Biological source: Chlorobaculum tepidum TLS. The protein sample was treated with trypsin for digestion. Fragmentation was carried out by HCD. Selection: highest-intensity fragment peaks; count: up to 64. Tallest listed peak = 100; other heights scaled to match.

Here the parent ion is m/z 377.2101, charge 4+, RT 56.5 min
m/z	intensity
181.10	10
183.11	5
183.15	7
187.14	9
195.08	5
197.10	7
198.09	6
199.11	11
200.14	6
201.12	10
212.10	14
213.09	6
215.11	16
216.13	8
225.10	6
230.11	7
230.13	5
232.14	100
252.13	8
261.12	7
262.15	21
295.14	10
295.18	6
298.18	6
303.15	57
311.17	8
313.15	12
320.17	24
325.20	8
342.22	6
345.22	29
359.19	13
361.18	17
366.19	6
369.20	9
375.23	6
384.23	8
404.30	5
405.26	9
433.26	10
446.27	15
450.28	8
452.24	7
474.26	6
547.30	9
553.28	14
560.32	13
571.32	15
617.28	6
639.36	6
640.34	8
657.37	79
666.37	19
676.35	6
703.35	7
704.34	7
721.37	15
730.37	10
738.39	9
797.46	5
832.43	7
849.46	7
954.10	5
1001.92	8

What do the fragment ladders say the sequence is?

From precursor m/z 377.2101 and charge 4+, the neutral mass comes to 1504.811 Da.

y series (read from the C-terminus; start 19.018, water plus a proton):
y2 232.14: +213.12 = maybe G + R, or N + V; order not shown
y3 345.22: +113.08 = L/I
y4 446.27: +101.05 = T
y5 560.32: +114.05 = N
y6 657.37: +97.05 = P
Interval from the last y ion to the full peptide (MH+): 848.45 = a gap that this step does not resolve

b ions in order from the N-terminus, measured from a proton (1.007):
b2 320.17: +319.16 = maybe R + Y; order not shown
b3 433.26: +113.09 = L/I
b4 547.30: +114.04 = N
b6 721.37: +174.07 = perhaps S + S
b7 849.46: +128.09 = K

Sequence with mass gaps: [gap 319.16]LN[gap 174.07]KPNTL[gap 213.12]. L = Leu or Ile.

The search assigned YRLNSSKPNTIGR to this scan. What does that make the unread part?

319.16 = YR (calculated 319.164)
174.07 = SS (calculated 174.064)
213.12 = GR (calculated 213.123)
Whole peptide: calculated 1504.811 Da, measured 1504.811.

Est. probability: 99%
Peak labels: 232.14 (y2), 657.37 (y6), 303.15 (b2-17), 345.22 (y3), 320.17 (b2), 361.18 (b6(2+)), 215.11 (y2-17), 446.27 (y4), 721.37 (b6), 212.10 (internal PN), 560.32 (y5), 313.15 (internal PNT), 295.14 (internal PNT-18), 433.26 (b3), 547.30 (b4), 405.26 (a3), 384.23 (internal RLN), 216.13 (internal SK), 640.34 (y6-17), 849.46 (b7), 704.34 (b6-17), 832.43 (b7-17), 703.35 (b6-18), 639.36 (y6-18)